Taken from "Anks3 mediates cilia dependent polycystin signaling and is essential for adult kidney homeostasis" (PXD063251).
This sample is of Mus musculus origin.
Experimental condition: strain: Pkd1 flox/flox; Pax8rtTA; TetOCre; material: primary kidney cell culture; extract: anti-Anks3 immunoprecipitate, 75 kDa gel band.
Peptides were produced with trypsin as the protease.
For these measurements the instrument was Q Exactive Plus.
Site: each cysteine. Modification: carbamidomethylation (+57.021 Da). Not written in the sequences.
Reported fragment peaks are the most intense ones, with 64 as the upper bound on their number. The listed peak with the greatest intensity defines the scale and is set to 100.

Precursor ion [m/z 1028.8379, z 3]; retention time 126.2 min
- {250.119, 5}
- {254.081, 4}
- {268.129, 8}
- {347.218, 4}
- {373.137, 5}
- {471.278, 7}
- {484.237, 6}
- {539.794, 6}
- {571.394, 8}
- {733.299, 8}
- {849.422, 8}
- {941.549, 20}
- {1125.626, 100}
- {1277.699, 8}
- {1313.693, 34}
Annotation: 571.394 (y5); 941.549 (y9); 471.278 (y9 2+); 1125.626 (y11 +PS); 1313.693 (y13 +ST); 733.299 (b7); 373.137 (b4-H2O); 484.237 (PTPST internal)
Candidate peptides:
- DTSSNDINGGVEPTPSTVSTPSPSADLLGLR | 60%
Measured neutral mass: 3083.492 Da